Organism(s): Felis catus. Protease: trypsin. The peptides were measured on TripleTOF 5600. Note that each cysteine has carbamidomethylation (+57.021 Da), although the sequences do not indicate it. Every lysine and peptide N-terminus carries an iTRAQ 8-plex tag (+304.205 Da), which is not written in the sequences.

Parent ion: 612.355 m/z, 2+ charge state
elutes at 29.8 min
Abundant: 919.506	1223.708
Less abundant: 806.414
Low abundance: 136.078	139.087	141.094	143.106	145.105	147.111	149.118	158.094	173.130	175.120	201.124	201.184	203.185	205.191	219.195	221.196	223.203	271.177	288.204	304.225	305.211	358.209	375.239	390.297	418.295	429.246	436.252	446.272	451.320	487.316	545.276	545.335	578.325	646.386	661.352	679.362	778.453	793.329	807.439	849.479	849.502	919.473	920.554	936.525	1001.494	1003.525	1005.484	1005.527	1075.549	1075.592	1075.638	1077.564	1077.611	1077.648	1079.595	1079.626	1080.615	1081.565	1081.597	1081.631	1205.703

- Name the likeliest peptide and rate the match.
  {"LCTVASLR": "almost certain"}

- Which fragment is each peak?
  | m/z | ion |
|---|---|
| 158.09 | y1-NH3 |
| 175.12 | y1 |
| 271.18 | y2-NH3 |
| 288.20 | y2 |
| 305.21 | whole tag |
| 358.21 | y3-NH3 |
| 375.24 | y3 |
| 390.30 | a1 |
| 418.30 | b1 |
| 429.25 | y4-NH3 |
| 446.27 | y4 |
| 545.34 | y5 |
| 578.33 | b2 |
| 646.39 | y6 |
| 661.35 | b3-H2O |
| 679.36 | b3 |
| 778.45 | b4 |
| 806.41 | y7 |
| 849.48 | b5 |
| 936.53 | b6 |
| 1223.71 | precursor |

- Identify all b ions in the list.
  b1, b2, b3, b4, b5 and b6.

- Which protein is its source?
  Albumin (ALB, P49064), residues 98 to 105.

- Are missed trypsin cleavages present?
  Missed sites: 0.